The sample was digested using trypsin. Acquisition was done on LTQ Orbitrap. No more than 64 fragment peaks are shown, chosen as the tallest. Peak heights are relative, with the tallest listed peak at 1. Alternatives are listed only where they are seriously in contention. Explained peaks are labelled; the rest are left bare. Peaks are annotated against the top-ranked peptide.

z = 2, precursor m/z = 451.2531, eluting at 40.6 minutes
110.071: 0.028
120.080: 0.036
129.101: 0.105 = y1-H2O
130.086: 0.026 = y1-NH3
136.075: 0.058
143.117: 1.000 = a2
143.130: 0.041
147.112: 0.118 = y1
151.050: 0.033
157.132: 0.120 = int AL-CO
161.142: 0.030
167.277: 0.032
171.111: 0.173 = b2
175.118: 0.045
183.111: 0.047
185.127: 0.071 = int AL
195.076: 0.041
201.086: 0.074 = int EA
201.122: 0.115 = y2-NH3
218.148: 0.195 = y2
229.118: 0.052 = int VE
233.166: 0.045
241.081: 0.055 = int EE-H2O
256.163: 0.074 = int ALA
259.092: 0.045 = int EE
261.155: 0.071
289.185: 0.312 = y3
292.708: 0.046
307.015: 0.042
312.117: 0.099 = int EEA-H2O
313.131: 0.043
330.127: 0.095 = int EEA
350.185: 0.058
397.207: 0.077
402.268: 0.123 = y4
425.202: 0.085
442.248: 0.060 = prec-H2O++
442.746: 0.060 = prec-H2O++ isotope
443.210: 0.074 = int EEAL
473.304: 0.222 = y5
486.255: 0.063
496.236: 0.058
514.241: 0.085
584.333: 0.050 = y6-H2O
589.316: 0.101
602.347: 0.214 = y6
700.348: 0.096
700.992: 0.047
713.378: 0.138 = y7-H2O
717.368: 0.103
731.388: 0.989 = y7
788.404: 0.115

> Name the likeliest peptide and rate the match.
AVEEALAAK
Assignment confidence: very high, 99%

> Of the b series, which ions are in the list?
b2.